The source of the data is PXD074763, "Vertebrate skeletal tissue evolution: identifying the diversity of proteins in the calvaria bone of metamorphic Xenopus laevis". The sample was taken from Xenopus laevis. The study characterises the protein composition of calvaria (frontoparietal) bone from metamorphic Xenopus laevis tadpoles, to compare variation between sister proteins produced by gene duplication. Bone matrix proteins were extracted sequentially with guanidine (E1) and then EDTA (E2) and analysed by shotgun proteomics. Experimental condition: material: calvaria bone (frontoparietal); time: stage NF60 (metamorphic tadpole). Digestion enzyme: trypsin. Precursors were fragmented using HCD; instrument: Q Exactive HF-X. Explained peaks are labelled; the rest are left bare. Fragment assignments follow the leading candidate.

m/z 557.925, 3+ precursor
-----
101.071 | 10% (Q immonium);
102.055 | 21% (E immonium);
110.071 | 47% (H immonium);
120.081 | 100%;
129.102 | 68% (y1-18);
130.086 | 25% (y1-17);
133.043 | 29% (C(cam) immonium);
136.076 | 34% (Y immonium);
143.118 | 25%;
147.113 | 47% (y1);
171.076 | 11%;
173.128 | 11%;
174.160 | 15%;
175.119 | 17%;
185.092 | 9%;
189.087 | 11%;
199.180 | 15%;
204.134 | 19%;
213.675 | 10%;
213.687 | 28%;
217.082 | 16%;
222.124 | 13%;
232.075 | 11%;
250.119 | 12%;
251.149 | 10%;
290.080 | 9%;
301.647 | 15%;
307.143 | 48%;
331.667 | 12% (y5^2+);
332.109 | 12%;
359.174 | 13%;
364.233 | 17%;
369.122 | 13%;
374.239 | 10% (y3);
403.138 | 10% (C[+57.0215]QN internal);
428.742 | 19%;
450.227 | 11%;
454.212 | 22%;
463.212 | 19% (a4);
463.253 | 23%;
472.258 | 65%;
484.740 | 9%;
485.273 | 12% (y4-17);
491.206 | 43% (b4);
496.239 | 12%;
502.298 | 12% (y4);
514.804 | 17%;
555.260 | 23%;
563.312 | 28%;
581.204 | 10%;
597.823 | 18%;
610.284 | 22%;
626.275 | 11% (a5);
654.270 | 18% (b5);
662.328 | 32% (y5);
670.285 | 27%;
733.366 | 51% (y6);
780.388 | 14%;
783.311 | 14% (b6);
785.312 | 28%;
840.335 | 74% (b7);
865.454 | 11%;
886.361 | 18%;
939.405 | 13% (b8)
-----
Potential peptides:
  C[+39.9949]PLHYEGVAC[+57.0215]QNIK (favoured)
Neutral mass: 1670.753 Da